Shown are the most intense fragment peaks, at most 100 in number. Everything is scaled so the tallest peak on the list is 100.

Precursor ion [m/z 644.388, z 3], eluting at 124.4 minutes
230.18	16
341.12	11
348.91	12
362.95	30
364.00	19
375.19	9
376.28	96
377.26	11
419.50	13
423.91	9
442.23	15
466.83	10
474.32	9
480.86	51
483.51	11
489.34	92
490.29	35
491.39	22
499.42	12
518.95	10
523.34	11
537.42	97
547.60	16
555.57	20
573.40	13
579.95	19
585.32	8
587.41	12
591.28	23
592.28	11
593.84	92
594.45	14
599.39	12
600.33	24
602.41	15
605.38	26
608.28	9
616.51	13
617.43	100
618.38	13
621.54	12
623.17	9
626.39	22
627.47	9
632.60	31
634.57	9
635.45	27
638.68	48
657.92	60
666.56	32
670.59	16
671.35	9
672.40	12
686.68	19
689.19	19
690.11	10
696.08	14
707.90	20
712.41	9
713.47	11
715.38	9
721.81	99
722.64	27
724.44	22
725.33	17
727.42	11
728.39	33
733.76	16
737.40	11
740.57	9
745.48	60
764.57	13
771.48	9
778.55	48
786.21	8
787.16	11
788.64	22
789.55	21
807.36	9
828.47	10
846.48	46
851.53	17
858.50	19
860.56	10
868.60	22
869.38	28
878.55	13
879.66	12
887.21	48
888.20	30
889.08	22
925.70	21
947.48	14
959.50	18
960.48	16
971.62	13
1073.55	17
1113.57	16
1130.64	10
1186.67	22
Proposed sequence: [TMT6plex]-RFPNSELLQQLK[TMT6plex] - 99%
Formula: C82[13C]8H149N21[15N]2O23
Bond coverage: 6 of 11
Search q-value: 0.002
Source protein: Lysine-specific demethylase 5C (KDM5C, P41229)
Measured neutral mass: 1930.142 Da
Order taken from the database: R1-E6
Interpreted peaks: 376.28 [y1] | 489.34 [y2] | 617.43 [y3] | 745.48 [y4] | 858.50 [y5] | 971.62 [y6] | 480.86 [b6^2] | 1073.55 [b7] | 537.42 [b7^2] | 1186.67 [b8] | 593.84 [b8^2] | 657.92 [b9^2] | 721.81 [b10^2] | 778.55 [b11^2] | 602.41 [a3] | 727.42 [b4-NH3 or y4-H2O] | 638.68 [prec-H2O^3] | 377.26 [y1 13C] | 490.29 [y2 13C] | 618.38 [y3 13C]

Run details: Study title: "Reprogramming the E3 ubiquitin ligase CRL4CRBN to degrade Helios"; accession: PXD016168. In terms of species, the sample is from Homo sapiens. Recorded for this sample: run type: fraction series; strain: Jurkat; material: cells; health: T-cell acute lymphoblastic leukemia cell line; time: 4 hours; tmt channels: vehicle (DMSO) x3, ALV1 1 µM, ALV2 1 µM; fraction: 5. Digestion of the proteins employed trypsin. For these measurements the instrument was Orbitrap Fusion Lumos and fragmentation was done by CID. Fragments were measured at unit resolution, so match them within 0.5 m/z.